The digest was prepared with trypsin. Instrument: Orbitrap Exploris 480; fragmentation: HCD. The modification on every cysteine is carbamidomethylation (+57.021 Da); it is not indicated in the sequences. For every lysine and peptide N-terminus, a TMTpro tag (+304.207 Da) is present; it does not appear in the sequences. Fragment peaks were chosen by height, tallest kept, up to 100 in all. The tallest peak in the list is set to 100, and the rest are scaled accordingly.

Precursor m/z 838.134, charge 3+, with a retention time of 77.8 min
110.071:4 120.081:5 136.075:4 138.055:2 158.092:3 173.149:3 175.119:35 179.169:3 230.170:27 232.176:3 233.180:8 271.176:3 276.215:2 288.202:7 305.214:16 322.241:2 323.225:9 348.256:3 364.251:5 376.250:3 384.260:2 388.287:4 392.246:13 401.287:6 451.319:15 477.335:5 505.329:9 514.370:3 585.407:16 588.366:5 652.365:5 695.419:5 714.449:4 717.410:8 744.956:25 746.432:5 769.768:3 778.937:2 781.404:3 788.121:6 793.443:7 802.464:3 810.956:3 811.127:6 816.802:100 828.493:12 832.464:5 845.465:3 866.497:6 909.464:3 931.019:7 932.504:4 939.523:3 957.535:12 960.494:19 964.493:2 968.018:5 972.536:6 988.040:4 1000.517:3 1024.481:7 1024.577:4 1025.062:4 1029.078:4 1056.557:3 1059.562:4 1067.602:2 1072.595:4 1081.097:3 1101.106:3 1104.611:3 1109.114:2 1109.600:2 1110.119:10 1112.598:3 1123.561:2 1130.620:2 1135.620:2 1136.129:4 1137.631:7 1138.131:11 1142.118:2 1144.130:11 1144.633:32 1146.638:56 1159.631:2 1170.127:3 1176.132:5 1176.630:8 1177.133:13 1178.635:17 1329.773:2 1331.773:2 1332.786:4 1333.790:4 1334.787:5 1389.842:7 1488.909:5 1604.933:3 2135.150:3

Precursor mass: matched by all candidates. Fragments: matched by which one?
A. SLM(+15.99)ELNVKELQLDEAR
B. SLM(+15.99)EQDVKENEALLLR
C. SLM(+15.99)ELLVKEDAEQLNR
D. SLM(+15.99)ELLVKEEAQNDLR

(B)
The b and y ion matches total 7 for A, 23 for B, 7 for C and 8 for D.

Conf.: confident
Peak annotations: 158.092 is y(1)-NH3 | 175.119 is y(1) | 271.176 is y(2)-NH3 | 288.202 is y(2) | 305.214 is cleaved tag | 364.251 is a(1) | 384.260 is y(3)-NH3 | 392.246 is b(1) | 401.287 is y(3) | 477.335 is a(2) | 505.329 is b(2) | 514.370 is y(4) | 585.407 is y(5) | 588.366 is b(3)-CH4SO | 652.365 is b(3) | 695.419 is y(9)^2+ | 714.449 is y(6) | 717.410 is b(4)-CH4SO | 744.956 is y(10)^2+ | 781.404 is b(4) | 802.464 is y(11)^2+ | 816.802 is parent-CH4SO^3+ | 828.493 is y(7) | 832.464 is parent-NH3^3+ | 845.465 is b(5)-CH4SO | 866.497 is y(12)^2+ | 909.464 is b(5) | 931.019 is y(13)^2+ | 939.523 is y(8)-H2O | 957.535 is y(8) | 960.494 is b(6)-CH4SO | 964.493 is b(11)^2+ | 1056.557 is b(13)^2+ | 1059.562 is b(7)-CH4SO | 1123.561 is b(7) | 1389.842 is y(9) | 1488.909 is y(10)